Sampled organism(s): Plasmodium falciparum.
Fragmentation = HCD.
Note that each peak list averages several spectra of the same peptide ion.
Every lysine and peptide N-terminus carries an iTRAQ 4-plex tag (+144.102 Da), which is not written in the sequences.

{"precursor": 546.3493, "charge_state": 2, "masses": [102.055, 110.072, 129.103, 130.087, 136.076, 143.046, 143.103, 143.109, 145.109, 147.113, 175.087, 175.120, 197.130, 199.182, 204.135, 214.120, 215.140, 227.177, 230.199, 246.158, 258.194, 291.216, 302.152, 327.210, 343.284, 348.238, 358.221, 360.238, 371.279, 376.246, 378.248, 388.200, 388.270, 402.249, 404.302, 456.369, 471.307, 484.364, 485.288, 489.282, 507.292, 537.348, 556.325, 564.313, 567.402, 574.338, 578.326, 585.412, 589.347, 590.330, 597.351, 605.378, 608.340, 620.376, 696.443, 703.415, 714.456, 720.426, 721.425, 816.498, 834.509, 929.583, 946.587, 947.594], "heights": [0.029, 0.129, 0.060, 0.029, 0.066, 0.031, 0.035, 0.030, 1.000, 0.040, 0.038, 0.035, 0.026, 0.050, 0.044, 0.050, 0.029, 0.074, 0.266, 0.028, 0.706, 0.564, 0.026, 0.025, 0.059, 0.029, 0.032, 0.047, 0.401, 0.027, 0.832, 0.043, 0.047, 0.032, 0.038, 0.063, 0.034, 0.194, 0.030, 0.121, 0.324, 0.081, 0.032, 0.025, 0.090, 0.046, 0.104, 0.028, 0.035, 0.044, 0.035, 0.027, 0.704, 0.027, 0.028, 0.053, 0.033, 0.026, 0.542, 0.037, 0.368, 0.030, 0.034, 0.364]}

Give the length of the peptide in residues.
The peptide has 7 residues.

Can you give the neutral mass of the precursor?
1090.684 Da, calculated as (m/z − 1.00728) × 2.

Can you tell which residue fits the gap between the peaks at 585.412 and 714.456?
Difference 129.044, in line with glutamate (E) (residue mass 129.043).

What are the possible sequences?
1. LILTESK - 99%

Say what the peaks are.
291.216 y1 | 378.248 y2 | 507.292 y3 | 608.340 y4 | 721.425 y5 | 834.509 y6 | 258.194 b1 | 371.279 b2 | 484.364 b3 | 585.412 b4 | 714.456 b5 | 360.238 y2-H2O | 489.282 y3-H2O | 590.330 y4-H2O | 703.415 y5-H2O | 816.498 y6-H2O | 567.402 b4-H2O | 696.443 b5-H2O | 230.199 a1 | 343.284 a2 | 456.369 a3 | 537.348 precursor-H2O++ | 197.130 LT-H2O internal | 199.182 IL-CO internal | 215.140 LT internal | 227.177 IL internal | 102.055 immonium E | 145.109 cleaved tag

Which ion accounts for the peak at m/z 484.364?
m/z 484.364 is due to b3, that is, the first 3 residues (LIL), charge 1+.

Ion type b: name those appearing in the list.
b1, b2, b3, b4 and b5.